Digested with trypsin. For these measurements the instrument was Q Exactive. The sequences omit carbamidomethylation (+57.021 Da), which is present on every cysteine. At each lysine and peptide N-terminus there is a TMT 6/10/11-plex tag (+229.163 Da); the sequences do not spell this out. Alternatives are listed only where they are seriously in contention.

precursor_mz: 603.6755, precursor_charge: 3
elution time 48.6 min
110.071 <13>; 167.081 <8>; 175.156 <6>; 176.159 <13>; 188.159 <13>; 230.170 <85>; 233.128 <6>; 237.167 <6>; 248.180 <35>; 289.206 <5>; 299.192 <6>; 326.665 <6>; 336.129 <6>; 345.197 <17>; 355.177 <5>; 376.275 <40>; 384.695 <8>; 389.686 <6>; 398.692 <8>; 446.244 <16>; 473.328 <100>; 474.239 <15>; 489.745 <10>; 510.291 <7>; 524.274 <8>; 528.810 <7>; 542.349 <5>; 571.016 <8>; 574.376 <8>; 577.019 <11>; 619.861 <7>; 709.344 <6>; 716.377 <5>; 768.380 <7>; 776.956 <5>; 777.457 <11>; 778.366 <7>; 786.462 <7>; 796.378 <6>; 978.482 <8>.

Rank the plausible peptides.
DEPQKLS[Phospho]PK
Assignment confidence: almost certain
Other possibilities: -

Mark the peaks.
{"230.170": "cleaved tag", "237.167": "y2++", "345.197": "b1", "376.275": "y1", "446.244": "a2", "473.328": "y2", "474.239": "b2", "528.810": "b5++", "542.349": "y3-H3PO4", "571.016": "precursor-H3PO4+++", "619.861": "y6++"}